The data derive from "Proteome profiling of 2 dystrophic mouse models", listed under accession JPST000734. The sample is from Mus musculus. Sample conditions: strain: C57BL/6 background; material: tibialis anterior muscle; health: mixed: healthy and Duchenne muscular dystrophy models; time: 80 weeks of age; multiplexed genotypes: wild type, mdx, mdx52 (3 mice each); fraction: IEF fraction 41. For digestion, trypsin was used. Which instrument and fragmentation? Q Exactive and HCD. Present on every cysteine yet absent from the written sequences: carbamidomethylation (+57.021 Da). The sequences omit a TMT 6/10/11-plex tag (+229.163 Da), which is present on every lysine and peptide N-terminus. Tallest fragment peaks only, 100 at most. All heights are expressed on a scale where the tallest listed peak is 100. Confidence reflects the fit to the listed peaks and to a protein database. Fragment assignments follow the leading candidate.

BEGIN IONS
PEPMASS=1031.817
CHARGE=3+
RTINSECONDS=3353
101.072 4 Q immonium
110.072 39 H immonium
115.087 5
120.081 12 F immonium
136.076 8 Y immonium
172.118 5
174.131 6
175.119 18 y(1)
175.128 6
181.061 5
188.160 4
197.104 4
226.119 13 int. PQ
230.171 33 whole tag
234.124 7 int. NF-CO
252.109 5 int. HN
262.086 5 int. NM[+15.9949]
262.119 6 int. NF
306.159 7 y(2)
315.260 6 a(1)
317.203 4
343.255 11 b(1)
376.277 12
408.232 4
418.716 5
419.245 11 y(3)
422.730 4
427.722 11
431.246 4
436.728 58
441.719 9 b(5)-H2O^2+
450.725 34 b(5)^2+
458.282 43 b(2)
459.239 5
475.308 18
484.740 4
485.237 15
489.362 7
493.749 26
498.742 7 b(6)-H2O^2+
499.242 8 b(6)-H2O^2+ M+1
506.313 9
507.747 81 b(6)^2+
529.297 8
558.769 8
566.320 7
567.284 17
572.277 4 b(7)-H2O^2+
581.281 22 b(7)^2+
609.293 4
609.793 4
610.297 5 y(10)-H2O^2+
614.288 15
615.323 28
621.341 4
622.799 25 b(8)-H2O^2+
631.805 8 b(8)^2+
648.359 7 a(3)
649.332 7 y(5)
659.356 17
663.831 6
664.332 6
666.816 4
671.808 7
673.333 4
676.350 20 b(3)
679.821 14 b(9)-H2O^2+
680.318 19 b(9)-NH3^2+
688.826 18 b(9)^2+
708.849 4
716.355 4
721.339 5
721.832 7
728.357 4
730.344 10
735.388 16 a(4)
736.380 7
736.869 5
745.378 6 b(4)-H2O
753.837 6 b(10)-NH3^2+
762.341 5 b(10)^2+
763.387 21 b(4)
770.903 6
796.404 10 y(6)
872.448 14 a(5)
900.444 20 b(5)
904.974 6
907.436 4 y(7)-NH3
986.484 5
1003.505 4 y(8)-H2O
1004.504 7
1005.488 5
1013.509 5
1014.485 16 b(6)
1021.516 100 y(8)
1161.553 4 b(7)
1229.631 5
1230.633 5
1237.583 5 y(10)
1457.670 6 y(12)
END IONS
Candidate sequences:
1. LDW[+31.9898]SHNFTNM[+15.9949]LGYTDPQFTELMR [strong, 90%]
Formula: C134[13C]4H202N33[15N]O43S2
Theoretical neutral mass: 3092.4211 Da
Matched intensity: 62%
Bonds covered: 18 of 22
Measured neutral mass: 3092.429 Da